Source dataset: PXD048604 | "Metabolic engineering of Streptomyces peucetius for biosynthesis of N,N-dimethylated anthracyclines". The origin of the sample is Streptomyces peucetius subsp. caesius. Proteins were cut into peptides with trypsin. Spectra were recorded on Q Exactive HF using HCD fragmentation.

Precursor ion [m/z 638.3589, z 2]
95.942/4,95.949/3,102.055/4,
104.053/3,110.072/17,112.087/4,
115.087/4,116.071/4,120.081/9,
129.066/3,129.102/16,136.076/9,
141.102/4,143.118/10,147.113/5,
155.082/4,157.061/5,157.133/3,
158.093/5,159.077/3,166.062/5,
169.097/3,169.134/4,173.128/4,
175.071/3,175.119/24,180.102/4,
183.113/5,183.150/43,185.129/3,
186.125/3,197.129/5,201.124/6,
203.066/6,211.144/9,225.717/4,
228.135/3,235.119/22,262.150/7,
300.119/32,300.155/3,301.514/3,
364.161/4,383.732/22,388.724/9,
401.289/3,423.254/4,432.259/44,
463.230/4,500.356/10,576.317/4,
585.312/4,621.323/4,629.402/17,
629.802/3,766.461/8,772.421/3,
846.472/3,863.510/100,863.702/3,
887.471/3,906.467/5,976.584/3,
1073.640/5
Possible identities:
  SDPIPHEVLLR (0.99)
Molecular formula: C57H94N16O17 | Error: +3.9 ppm | Intensity explained: 68% | Bonds covered: 8 of 10 | Protein match: Nicotinate-nucleotide--dimethylbenzimidazole phosphoribosyltransferase (cobT, A0ABY6I4E2) | Observed mass: 1274.703 Da | Order not fixed by the main ion series: S1-D2
Peak identities: 175.119 [y1]; 401.289 [y3]; 500.356 [y4]; 629.402 [y5]; 766.461 [y6]; 383.732 [y6++]; 863.510 [y7]; 432.259 [y7++]; 976.584 [y8]; 1073.640 [y9]; 203.066 [b2]; 300.119 [b3]; 158.093 [y1-NH3]; 423.254 [y7-H2O++]; 175.071 [a2]; 183.150 [internal PI-CO]; 211.144 [internal PI]; 235.119 [internal PH]; 364.161 [internal PHE]; 463.230 [internal PHEV]; 576.317 [internal PHEVL]; 102.055 [imm. E]; 110.072 [imm. H]; 112.087 [imm. R-NH3]